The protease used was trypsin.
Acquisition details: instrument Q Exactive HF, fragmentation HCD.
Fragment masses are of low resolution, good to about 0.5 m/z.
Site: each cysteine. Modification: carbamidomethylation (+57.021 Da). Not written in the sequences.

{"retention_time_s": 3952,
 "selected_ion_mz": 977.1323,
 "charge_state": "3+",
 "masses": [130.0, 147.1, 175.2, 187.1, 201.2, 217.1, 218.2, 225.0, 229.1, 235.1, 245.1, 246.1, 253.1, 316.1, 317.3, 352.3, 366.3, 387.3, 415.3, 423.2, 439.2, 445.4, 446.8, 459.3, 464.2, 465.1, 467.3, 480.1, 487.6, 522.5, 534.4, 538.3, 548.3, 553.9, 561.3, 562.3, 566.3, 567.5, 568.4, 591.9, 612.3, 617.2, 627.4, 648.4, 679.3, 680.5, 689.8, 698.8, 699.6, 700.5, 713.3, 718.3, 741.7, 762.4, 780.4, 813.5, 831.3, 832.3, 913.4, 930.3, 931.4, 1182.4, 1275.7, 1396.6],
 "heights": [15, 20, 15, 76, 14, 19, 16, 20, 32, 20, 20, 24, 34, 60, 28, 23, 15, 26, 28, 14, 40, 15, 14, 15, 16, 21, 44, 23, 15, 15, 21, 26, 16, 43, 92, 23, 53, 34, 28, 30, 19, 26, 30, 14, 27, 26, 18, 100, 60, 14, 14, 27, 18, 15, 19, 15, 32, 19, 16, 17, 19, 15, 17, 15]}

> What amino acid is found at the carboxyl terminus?
K = lysine.

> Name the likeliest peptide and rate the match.
TLDHVLTHGCFDIFTTEEDHPFAVK [0.99]

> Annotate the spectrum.
y1 = 147.1 | y2 = 246.1 | y3 = 317.3 | y4 = 464.2 | y5 = 561.3 | y7 = 813.5 | y20^2 = 1182.4 | b4 = 467.3 | b5 = 566.3 | b6 = 679.3 | b7 = 780.4 | b8^2 = 459.3 | b12 = 1396.6 | b12^2 = 698.8 | b16^2 = 930.3 | y1-NH3 = 130.0 | y2-NH3 = 229.1 | b5-H2O = 548.3 | b7-H2O = 762.4 | b12-H2O^2 = 689.8 | a2 = 187.1 | a4 = 439.2 | a5 = 538.3 | y5 13C = 562.3

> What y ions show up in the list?
y1, y2, y3, y4, y5, y7 and y20.

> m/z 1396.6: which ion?
m/z 1396.6 represents b12, namely the first 12 residues (TLDHVLTHGCFD), charge 1+.

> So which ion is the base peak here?
m/z 698.8 corresponds to b12^2, i.e. the first 12 residues (TLDHVLTHGCFD), charge 2+.

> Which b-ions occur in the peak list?
b4, b5, b6, b7, b8, b12 and b16.